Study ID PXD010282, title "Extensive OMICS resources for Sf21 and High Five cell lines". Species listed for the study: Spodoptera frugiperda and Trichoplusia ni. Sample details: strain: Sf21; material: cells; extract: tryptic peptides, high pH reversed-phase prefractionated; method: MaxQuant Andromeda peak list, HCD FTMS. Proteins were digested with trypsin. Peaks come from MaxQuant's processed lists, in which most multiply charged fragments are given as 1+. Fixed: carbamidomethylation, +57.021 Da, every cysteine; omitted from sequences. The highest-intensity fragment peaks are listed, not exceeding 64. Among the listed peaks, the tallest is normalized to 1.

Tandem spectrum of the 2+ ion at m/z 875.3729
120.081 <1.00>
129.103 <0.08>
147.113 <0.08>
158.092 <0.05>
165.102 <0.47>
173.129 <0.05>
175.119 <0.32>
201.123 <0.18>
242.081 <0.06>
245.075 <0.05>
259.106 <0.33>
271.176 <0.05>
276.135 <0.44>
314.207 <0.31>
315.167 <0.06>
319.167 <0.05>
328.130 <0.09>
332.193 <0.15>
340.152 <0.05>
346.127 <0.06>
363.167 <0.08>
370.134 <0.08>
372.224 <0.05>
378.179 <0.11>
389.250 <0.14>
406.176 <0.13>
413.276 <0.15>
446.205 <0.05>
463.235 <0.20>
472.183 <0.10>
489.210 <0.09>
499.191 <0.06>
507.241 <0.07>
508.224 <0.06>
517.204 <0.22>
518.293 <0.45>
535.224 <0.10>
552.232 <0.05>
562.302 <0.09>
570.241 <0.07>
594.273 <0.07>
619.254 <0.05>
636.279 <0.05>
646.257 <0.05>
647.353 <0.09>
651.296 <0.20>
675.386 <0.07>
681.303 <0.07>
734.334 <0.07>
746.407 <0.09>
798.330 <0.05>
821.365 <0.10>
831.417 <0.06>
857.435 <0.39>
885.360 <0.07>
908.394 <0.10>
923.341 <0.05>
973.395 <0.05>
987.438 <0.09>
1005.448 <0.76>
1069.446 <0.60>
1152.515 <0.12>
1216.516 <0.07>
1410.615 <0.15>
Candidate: FQSGNFPSSM(ox)GSTSGDK
P(correct): 99%
PTMs: oxidation on M10
Precursor mass error: +0.0 ppm
Intensity explained: 50%
Bond coverage: 10 of 16
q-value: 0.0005
Protein: LanC-like protein 2 (LOC118267121, A0A2H1W9F7)
Protein's organism: Spodoptera frugiperda
Fragment matches:
120.081,Imm-F
1005.448,y11-CH4SO
1069.446,y11
276.135,b2
259.106,b2-NH3
517.204,b5-NH3
651.296,y7
1410.615,y15-CH4SO
1152.515,y12-CH4SO
535.224,y11^2
821.365,y9-CH4SO
908.394,y10-CH4SO
363.167,b3
147.113,y1
129.103,y1-H2O
507.241,y5
1216.516,y12
885.360,y9
594.273,y6
734.334,y8-CH4SO
681.303,b6
446.205,internal NFPS
798.330,y8